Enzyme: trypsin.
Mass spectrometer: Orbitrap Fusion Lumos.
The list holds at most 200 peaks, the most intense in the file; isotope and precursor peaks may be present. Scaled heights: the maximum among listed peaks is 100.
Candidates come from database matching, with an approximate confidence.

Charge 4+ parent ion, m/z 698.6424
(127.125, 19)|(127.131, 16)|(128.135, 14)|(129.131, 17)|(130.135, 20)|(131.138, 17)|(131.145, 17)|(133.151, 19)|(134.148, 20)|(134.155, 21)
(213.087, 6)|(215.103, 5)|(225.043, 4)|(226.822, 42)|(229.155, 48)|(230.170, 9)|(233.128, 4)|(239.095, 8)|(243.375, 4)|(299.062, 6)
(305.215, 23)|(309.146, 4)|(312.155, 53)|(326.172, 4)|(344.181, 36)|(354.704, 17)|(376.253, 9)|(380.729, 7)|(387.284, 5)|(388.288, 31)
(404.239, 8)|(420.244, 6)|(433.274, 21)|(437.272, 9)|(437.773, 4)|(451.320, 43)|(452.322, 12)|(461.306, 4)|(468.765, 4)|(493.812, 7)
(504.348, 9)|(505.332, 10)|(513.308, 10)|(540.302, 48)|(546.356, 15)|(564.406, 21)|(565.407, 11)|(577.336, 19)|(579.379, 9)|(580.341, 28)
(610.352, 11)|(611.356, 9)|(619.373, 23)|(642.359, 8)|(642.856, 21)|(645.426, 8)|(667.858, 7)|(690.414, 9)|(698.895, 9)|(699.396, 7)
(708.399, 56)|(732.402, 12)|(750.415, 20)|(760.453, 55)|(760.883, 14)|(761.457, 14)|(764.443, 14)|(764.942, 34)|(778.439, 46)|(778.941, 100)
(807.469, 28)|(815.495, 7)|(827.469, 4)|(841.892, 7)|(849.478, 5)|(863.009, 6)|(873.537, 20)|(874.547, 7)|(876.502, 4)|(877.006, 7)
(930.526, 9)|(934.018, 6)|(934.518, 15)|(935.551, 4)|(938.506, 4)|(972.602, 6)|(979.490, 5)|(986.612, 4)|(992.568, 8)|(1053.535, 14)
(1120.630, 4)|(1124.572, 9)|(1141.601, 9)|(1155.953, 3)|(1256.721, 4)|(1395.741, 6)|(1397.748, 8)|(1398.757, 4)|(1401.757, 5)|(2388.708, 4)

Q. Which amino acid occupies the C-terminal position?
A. Lysine [K].

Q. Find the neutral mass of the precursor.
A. 2790.540 Da; that is (m/z − 1.00728) times 4.

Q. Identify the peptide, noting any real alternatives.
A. (tmtpro)-AGLVDILGASGAENVQGEVQQK(tmtpro)
Conf.: very strong, 99%

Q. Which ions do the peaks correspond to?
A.
reporter 127.125
reporter 127.131
reporter 128.135
reporter 129.131
reporter 130.135
reporter 131.138
reporter 131.145
reporter 133.151
reporter 134.148
reporter 134.155
tag ion 305.215
b1 376.253
b2 433.274
y1 451.320
y1 M+1 452.322
b3 546.356
y2 579.379
y8(2+) 610.352
b4 645.426
y3-NH3 690.414
b5 760.453
b5 M+1 761.457
b6 873.537
b6 M+1 874.547
y5 935.551
b7 986.612
y6 992.568
y7 1120.630
Likely also present: (tmtpro)-AGFQVMDAK(tmtpro)PVDPL/3 at m/z 699.40, with y2 229.155, y3 344.181, y5 540.302, b3 580.341, b4 708.399, b5 807.469, b6 938.506, y6 972.602, b7 1053.535, b8 1124.572